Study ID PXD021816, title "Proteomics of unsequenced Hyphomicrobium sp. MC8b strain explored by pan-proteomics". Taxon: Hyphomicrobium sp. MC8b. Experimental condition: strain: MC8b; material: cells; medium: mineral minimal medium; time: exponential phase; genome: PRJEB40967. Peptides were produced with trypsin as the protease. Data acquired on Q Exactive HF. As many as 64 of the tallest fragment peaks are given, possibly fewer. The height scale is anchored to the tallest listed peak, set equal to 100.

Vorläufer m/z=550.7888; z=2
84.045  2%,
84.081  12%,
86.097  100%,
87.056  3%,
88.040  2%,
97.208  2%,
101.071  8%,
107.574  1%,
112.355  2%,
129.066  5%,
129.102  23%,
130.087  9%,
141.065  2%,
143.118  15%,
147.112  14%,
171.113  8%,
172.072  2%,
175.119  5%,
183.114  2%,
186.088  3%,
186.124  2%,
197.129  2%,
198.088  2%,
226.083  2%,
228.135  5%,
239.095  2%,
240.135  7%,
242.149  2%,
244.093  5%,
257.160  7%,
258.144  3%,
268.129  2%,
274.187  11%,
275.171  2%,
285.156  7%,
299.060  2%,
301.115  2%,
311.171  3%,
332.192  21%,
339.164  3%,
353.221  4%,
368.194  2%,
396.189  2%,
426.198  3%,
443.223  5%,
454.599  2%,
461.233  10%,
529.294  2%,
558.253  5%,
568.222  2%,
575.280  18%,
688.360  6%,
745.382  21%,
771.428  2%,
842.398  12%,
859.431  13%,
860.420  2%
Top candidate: AGLNGLNEGQK, high
Precursor error: +0.8 ppm
Bonds covered: 9 of 10
Residues the ladder does not order: A1-G2
Peak labels:
m/z 84.045: imm(E-H2O)
m/z 84.081: imm(K-NH3)
m/z 86.097: imm(L/I)
m/z 87.056: imm(N)
m/z 101.071: a2
m/z 129.066: b2
m/z 129.102: y1-H2O
m/z 130.087: y1-NH3
m/z 143.118: int(GL-CO)
m/z 147.112: y1
m/z 171.113: int(GL)
m/z 172.072: int(NG)
m/z 186.088: int(GQ)
m/z 226.083: int(NE-H2O)
m/z 228.135: int(LN)
m/z 242.149: b3
m/z 244.093: int(NE)
m/z 257.160: y2-H2O
m/z 258.144: y2-NH3
m/z 275.171: y2
m/z 285.156: int(GLN)
m/z 301.115: int(NEG)
m/z 332.192: y3
m/z 339.164: b4-NH3
m/z 396.189: b5-NH3
m/z 443.223: y4-H2O
m/z 461.233: y4
m/z 558.253: y5-NH3
m/z 575.280: y5
m/z 688.360: y6
m/z 745.382: y7
m/z 842.398: y8-NH3
m/z 859.431: y8